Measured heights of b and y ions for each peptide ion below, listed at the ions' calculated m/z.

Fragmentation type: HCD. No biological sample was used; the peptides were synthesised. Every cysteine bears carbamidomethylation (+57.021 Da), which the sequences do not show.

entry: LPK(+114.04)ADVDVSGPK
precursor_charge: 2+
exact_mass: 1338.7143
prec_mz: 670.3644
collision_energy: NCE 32
mz: [211.14, 244.17, 301.19, 388.22, 453.28, 487.29, 524.32, 565.30, 602.31, 613.82, 701.38, 816.41, 853.44, 887.45, 1129.58, 1226.64]
intensity: [2, 6, 5, 6, 12, 8, 2, 7, 3, 100, 5, 9, 1, 23, 10, 2]
annotation: ["b2", "y2", "y3", "y4", "b3", "y5", "b4", "y10++", "y6", "y11++", "y7", "y8", "b7", "y9", "y10", "y11"]

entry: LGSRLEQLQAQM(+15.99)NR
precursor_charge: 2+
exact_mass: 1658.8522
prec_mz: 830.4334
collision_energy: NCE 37
mz: [171.11, 175.12, 289.16, 392.72, 414.25, 513.29, 527.33, 548.81, 564.26, 635.29, 656.37, 784.43, 876.44, 897.52, 1004.49, 1025.57, 1096.61, 1133.54, 1224.67, 1246.62, 1371.70]
intensity: [19, 100, 52, 10, 50, 15, 13, 19, 9, 9, 78, 63, 12, 49, 10, 75, 49, 12, 61, 8, 7]
annotation: ["b2", "y1", "y2", "b7++", "b4", "b9++", "b5", "b10++", "y4", "y5", "b6", "b7", "y7", "b8", "y8", "b9", "b10", "y9", "b11", "y10", "b12"]

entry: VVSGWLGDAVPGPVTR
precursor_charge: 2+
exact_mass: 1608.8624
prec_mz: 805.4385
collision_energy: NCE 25
mz: [175.12, 199.14, 276.17, 286.18, 343.20, 472.29, 529.28, 529.31, 626.36, 634.34, 642.36, 699.38, 706.37, 725.43, 755.90, 796.47, 814.41, 885.45, 911.49, 968.52, 984.51, 1081.60, 1267.68, 1324.70, 1411.73]
intensity: [1, 5, 2, 2, 2, 2, 8, 2, 100, 2, 11, 2, 3, 10, 1, 9, 3, 12, 9, 56, 15, 29, 3, 4, 9]
annotation: ["y1", "b2", "y2", "b3", "b4", "y4", "b5", "y5", "y6", "y12++", "b6", "b7", "y14++", "y7", "y15++", "y8", "b8", "b9", "y9", "y10", "b10", "y11", "y12", "y13", "y14"]

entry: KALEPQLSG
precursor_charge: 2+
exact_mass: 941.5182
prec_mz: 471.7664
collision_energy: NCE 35
mz: [163.07, 200.14, 270.16, 276.16, 313.22, 334.19, 390.73, 404.21, 434.25, 442.27, 501.27, 539.32, 667.38, 780.46]
intensity: [100, 6, 2, 8, 13, 17, 3, 1, 5, 59, 13, 10, 87, 29]
annotation: ["y2", "b2", "b5++", "y3", "b3", "b6++", "b7++", "y4", "b8++", "b4", "y5", "b5", "b6", "b7"]

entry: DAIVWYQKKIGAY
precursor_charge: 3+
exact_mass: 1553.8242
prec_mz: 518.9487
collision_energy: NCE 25
mz: [182.08, 187.07, 300.16, 399.22, 485.77, 578.81, 628.35, 679.41, 684.89, 720.41, 807.47, 970.54]
intensity: [4, 19, 10, 2, 6, 35, 100, 2, 82, 3, 2, 3]
annotation: ["y1", "b2", "b3", "b4", "y8++", "y9++", "y10++", "y6", "y11++", "y12++", "y7", "y8"]

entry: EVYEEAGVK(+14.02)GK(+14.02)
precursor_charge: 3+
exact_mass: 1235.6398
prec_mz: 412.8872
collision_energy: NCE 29
mz: [161.13, 218.15, 229.12, 258.68, 294.20, 358.72, 360.26, 423.24, 459.33, 504.77, 516.35, 554.31, 587.39, 716.43, 845.47]
intensity: [2, 8, 6, 7, 29, 53, 9, 83, 3, 100, 22, 2, 30, 33, 12]
annotation: ["y1", "y2", "b2", "y5++", "y6++", "y7++", "y3", "y8++", "y4", "y9++", "y5", "y10++", "y6", "y7", "y8"]

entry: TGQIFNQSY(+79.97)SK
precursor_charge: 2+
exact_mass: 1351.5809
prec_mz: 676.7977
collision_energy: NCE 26
mz: [147.11, 159.08, 234.14, 287.14, 400.22, 477.17, 533.73, 547.29, 564.21, 597.76, 626.27, 661.33, 692.27, 789.39, 806.31, 876.42, 953.38, 1066.46, 1119.45, 1251.54]
intensity: [3, 9, 11, 77, 24, 12, 3, 8, 23, 12, 5, 3, 7, 2, 49, 1, 100, 46, 1, 1]
annotation: ["y1", "b2", "y2", "b3", "b4", "y3", "y8++", "b5", "y4", "y9++", "y10++", "b6", "y5", "b7", "y6", "b8", "y7", "y8", "b9", "y10"]

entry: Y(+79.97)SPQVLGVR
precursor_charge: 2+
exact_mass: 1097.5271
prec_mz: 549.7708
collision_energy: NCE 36
mz: [175.12, 274.19, 331.07, 331.21, 336.21, 384.74, 428.26, 444.29, 543.36, 556.18, 655.25, 671.42, 768.47, 855.50]
intensity: [22, 3, 6, 41, 2, 69, 2, 70, 100, 4, 2, 50, 72, 4]
annotation: ["y1", "y2", "b2", "y3", "y6++", "y7++", "y8++", "y4", "y5", "b4", "b5", "y6", "y7", "y8"]

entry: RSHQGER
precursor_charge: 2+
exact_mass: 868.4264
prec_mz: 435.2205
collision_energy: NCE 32
mz: [175.12, 244.14, 255.13, 283.64, 313.65, 348.16, 357.17, 361.18, 381.20, 489.24, 509.26, 566.28, 626.30, 695.32, 713.33]
intensity: [100, 5, 5, 10, 9, 14, 13, 9, 14, 14, 11, 8, 26, 45, 50]
annotation: ["y1", "b2", "b4++", "b5++", "y5++", "b6++", "y6++", "y3", "b3", "y4", "b4", "b5", "y5", "b6", "y6"]

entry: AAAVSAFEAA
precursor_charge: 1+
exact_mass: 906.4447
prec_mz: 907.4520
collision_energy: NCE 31
mz: [143.08, 214.12, 313.19, 400.22, 471.26, 618.32, 747.37]
intensity: [16, 100, 36, 38, 50, 19, 10]
annotation: ["b2", "b3", "b4", "b5", "b6", "b7", "b8"]